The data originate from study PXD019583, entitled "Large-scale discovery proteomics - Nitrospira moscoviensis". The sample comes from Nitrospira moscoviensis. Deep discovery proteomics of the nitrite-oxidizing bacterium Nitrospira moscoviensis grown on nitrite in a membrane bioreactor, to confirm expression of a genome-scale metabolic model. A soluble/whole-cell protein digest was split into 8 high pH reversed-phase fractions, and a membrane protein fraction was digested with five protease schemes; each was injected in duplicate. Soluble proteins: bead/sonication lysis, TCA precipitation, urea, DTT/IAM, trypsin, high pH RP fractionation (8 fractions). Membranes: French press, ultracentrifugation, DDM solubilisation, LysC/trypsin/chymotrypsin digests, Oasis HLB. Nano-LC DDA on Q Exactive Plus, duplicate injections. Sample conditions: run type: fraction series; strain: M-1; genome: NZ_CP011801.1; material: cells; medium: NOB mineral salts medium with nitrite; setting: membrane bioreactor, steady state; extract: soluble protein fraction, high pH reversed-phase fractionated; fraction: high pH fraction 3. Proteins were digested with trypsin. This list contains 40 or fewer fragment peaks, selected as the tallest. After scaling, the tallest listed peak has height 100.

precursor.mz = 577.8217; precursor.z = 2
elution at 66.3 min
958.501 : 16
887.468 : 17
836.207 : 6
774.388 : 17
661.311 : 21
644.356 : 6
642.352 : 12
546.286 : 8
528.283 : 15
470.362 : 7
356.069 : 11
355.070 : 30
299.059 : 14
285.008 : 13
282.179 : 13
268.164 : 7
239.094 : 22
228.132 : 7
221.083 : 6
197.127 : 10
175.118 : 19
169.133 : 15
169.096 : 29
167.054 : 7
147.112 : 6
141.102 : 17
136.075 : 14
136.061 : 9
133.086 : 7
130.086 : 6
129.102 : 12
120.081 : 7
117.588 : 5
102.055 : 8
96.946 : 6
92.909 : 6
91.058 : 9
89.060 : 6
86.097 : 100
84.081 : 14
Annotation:
m/z 175.118: y1
m/z 546.286: y4
m/z 661.311: y5
m/z 774.388: y6
m/z 887.468: y7
m/z 958.501: y8
m/z 528.283: y9++
m/z 197.127: b2
m/z 268.164: b3
m/z 169.133: a2
m/z 141.102: int. PA-CO
m/z 169.096: int. PA
m/z 282.179: int. PAL
m/z 86.097: imm L/I
m/z 102.055: imm E
Peptide call: VPALLDEIER
Assignment confidence: very strong, 99%
Other candidates: none
Modified residues: none | Formula: C51H87N13O17 | Intensity explained: 56% | Bond coverage: 7 of 9 | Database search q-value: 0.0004 | Neutral mass: 1153.629 Da